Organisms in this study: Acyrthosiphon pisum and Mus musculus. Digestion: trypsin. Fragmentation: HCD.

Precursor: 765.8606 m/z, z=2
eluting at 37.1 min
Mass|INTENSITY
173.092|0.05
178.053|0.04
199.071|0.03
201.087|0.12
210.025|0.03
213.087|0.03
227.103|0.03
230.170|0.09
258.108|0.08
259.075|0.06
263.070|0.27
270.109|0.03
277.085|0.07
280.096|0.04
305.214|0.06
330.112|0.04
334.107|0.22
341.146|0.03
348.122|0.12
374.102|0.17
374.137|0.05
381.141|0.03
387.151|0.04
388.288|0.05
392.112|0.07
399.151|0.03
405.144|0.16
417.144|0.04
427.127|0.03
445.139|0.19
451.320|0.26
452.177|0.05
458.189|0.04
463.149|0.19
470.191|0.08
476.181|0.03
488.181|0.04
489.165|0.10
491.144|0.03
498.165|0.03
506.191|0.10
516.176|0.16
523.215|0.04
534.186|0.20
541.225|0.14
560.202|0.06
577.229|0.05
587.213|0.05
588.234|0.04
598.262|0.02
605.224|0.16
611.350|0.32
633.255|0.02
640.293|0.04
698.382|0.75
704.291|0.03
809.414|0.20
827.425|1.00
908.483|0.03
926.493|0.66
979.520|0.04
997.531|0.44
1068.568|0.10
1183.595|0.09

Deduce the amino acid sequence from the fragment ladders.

Precursor record: m/z 765.8606 | charge 2+ | neutral mass 1529.707 Da.

We read the y series from the C-terminus, starting from water plus a proton (19.018):
y1 451.320: +432.302 = K(+304.21)
y2 611.350: +160.030 = C(+57.02)
y3 698.382: +87.032 = S
y4 827.425: +129.043 = E
y5 926.493: +99.068 = V
y6 997.531: +71.038 = A
y7 1068.568: +71.037 = A
y8 1183.595: +115.027 = D
Mass difference, last y ion to MH+: 347.12 = a gap (residues unknown)

b ladder as read from the N-terminus, with a proton (1.007) as the base:
b2 201.087: +200.080 = a gap that fits A + E (order open)
b3 348.122: +147.035 = M(+15.99)
b4 463.149: +115.027 = D
b5 534.186: +71.037 = A
b6 605.224: +71.038 = A
b7 704.291: +99.067 = V

From these steps alone: [gap 200.080]M(+15.99)DAAVESC(+57.02)K(+304.21).

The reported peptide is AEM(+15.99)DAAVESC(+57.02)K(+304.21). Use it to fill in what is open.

200.080 = AE (calculated 200.080)
The whole peptide comes to 1529.703 Da, against 1529.707 measured.

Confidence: 99%
Fragment matches:
a2+: 173.092
b2+: 201.087
internal-DAA: 258.108
internal-EM(+15.99)-H2O: 259.075
internal-M(+15.99)D: 263.070
internal-EM(+15.99): 277.085
intact tag: 305.214
b3-H2O+: 330.112
internal-M(+15.99)DA: 334.107
b3+: 348.122
internal-EM(+15.99)D-H2O: 374.102
internal-EM(+15.99)D: 392.112
b4-CH4SO+: 399.151
internal-M(+15.99)DAA: 405.144
b4-H2O+: 445.139
y1+: 451.320
b4+: 463.149
b5-CH4SO+: 470.191
internal-VESC(+57.02): 476.181
a5+: 506.191
b5-H2O+: 516.176
b5+: 534.186
b6-CH4SO+: 541.225
a6+: 577.229
b6-H2O+: 587.213
b6+: 605.224
y2+: 611.350
b7-CH4SO+: 640.293
y3+: 698.382
b7+: 704.291
y4-H2O+: 809.414
y4+: 827.425
y5-H2O+: 908.483
y5+: 926.493
y6-H2O+: 979.520
y6+: 997.531
y7+: 1068.568
y8+: 1183.595